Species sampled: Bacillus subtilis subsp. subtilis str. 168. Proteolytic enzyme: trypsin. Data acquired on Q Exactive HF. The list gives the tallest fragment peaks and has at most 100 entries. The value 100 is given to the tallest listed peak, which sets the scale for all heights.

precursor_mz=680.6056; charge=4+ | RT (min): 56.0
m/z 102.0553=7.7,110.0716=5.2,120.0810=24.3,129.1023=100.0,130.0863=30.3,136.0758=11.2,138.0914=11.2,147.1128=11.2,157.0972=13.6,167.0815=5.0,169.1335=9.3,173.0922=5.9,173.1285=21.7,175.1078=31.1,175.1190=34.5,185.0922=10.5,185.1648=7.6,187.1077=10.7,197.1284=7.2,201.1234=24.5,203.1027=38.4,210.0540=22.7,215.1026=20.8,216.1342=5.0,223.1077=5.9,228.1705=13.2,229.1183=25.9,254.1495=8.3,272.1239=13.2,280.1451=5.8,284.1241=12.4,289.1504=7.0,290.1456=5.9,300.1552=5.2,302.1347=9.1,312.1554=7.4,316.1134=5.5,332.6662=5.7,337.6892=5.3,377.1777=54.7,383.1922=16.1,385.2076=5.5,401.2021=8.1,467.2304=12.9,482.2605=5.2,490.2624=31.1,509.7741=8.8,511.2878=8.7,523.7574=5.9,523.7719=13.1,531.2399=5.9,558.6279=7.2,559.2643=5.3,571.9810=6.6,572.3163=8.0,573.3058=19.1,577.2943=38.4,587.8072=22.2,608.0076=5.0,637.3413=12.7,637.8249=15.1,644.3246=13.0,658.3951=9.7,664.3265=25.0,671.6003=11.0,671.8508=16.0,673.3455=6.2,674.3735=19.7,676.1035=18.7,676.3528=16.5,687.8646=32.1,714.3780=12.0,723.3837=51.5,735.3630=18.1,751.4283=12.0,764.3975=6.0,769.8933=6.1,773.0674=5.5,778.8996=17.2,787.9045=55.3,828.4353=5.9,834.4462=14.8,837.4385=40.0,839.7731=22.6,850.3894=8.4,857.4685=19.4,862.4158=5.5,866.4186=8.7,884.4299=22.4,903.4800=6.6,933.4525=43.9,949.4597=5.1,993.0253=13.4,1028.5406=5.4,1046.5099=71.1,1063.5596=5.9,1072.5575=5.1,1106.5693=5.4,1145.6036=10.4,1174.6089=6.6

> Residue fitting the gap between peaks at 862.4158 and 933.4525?
The gap amounts to 71.0367; the matching residue is alanine (A) at residue mass 71.0371.

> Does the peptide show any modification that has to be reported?
No modifications to list.

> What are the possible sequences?
TTSISKDEAIVEATVKPVDASSLSDR (0.99)

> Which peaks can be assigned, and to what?
175.1190 [y1], 290.1456 [y2], 377.1777 [y3], 490.2624 [y4], 577.2943 [y5], 289.1504 [y5^2+], 664.3265 [y6], 332.6662 [y6^2+], 735.3630 [y7], 850.3894 [y8], 949.4597 [y9], 1046.5099 [y10], 523.7574 [y10^2+], 1174.6089 [y11], 587.8072 [y11^2+], 637.3413 [y12^2+], 687.8646 [y13^2+], 723.3837 [y14^2+], 787.9045 [y15^2+], 773.0674 [y22^3+], 839.7731 [y24^3+], 203.1027 [b2], 862.4158 [b8], 933.4525 [b9], 467.2304 [b9^2+], 523.7719 [b10^2+], 1145.6036 [b11], 573.3058 [b11^2+], 637.8249 [b12^2+], 673.3455 [b13^2+], 993.0253 [b19^2+], 1028.5406 [b20^2+], 280.1451 [y5-H2O^2+], 714.3780 [y14-H2O^2+], 778.8996 [y15-H2O^2+], 185.0922 [b2-H2O], 272.1239 [b3-H2O], 385.2076 [b4-H2O], 764.3975 [b15-H2O^2+], 1106.5693 [b22-H2O^2+], 175.1078 [a2], 676.1035 [p-H2O^4+], 676.3528 [p-NH3^4+], 169.1335 [internal PV-CO], 173.0922 [internal AT], 173.1285 [internal SI-CO], 187.1077 [internal VD-CO], 197.1284 [internal PV], 201.1234 [internal SI], 215.1026 [internal VD], 216.1342 [internal SK], 228.1705 [internal VK], 229.1183 [internal VE], 284.1241 [internal EAT-H2O], 300.1552 [internal VEA], 302.1347 [internal EAT], 312.1554 [internal PVD], 316.1134 [internal DEA], 383.1922 [internal PVDA], 401.2021 [internal VEAT], 102.0553 [imm. E]

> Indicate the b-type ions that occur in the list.
b2, b8, b9, b10, b11, b12, b13, b19 and b20.

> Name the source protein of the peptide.
Uncharacterized lipoprotein YcdA (ycdA, O34538), residues 254 to 279.